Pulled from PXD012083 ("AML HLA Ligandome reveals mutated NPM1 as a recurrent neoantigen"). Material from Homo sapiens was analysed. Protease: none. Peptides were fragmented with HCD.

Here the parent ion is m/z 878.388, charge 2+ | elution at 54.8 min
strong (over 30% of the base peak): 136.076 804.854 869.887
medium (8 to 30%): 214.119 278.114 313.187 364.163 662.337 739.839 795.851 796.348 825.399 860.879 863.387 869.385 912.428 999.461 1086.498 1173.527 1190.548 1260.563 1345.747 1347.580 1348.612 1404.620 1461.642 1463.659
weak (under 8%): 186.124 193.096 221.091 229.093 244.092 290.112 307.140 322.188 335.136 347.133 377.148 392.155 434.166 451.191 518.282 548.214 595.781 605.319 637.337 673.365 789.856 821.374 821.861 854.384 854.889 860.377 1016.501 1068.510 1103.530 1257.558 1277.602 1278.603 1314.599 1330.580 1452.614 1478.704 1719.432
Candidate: GGYGGSSSSSSYGSGRRF [firm, 99%]
PTMs: none | Chemical formula: C72H106N24O28 | Calculated mass: 1754.7608 Da | Explained intensity: 63% | Bonds covered: 10 of 17 | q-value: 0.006 | Measured neutral mass: 1754.761 Da
Interpreted peaks: 136.076 -> imm Y | 193.096 -> int(GY-CO) | 221.091 -> int(GY) | 278.114 -> b3+ | 307.140 -> a4+ | 322.188 -> y2+ | 335.136 -> b4+ | 364.163 -> a5+ | 392.155 -> b5+ | 518.282 -> y4-NH3+ | 548.214 -> b7-H2O+ | 595.781 -> y11++ | 605.319 -> y5-NH3+ | 662.337 -> y6-NH3+ | 739.839 -> y15++ | 795.851 -> b17++ | 796.348 -> b17++ isotope | 821.374 -> y16++ | 825.399 -> y7-NH3+ | 869.385 -> precursor-H2O++ | 869.887 -> precursor-NH3++ | 912.428 -> y8-NH3+ | 999.461 -> y9-NH3+ | 1016.501 -> y9+ | 1086.498 -> y10-NH3+ | 1103.530 -> y10+ | 1173.527 -> y11-NH3+ | 1190.548 -> y11+ | 1260.563 -> y12-NH3+ | 1277.602 -> y12+ | 1278.603 -> y12+ isotope | 1347.580 -> y13-NH3+ | 1404.620 -> y14-NH3+ | 1461.642 -> y15-NH3+